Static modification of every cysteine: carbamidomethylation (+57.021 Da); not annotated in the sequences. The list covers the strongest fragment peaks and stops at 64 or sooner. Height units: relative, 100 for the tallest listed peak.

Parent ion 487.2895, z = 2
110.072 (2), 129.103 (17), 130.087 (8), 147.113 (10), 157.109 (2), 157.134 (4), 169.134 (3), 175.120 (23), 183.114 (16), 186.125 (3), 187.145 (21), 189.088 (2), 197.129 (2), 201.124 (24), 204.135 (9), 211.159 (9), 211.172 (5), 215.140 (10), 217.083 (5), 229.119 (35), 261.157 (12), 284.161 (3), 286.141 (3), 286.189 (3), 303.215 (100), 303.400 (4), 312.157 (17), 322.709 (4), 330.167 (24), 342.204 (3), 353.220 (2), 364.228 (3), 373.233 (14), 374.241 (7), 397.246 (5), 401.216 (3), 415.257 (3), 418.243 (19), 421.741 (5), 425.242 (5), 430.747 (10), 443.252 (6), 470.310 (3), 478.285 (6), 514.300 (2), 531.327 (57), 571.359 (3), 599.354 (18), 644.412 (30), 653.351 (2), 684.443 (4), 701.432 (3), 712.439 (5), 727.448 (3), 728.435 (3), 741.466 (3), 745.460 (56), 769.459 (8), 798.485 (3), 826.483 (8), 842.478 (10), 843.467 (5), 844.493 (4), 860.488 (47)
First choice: LDTLLDKR (confidence 99%)
Modifications: none
Elemental formula: C42H76N12O14
Calculated monoisotopic mass: 972.5604 Da
Explained intensity: 75%
From protein: Adenylate kinase 2 (Ak2, Q9U915)
Location: 114-121
Organism: Drosophila melanogaster
Neutral mass: 972.564 Da
Fragment ions: y2 (303.215), y4 (531.327), y6 (745.460), y7 (860.488), b2 (229.119), y5 (644.412), b3 (330.167), a2 (201.124), y1 (175.120), int TL-CO (187.145), y3 (418.243), b3-H2O (312.157), y6++ (373.233), y7-H2O (842.478), int TL (215.140), y7++ (430.747), prec-H2O++ (478.285), b4 (443.252), int DT (217.083), b4-H2O (425.242), y7-NH3 (843.467), y7-H2O++ (421.741), y5++ (322.709), a4 (415.257), y6-H2O (727.448), y6-NH3 (728.435), y3-NH3 (401.216), y6-H2O++ (364.228), y2-NH3 (286.189), int LLD (342.204), int TL-H2O (197.129), y1-H2O (157.109), int DT-CO (189.088), b6-H2O (653.351), y4-NH3 (514.300)

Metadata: Material from Drosophila melanogaster was analysed. Larvae grown on holidic food with light or isotope-labelled serine; total larval proteins reduced, alkylated, trypsin-digested, desalted on C18; LC-MS/MS on Q Exactive HF. The peptides result from digestion with trypsin. Spectra were acquired by HCD fragmentation.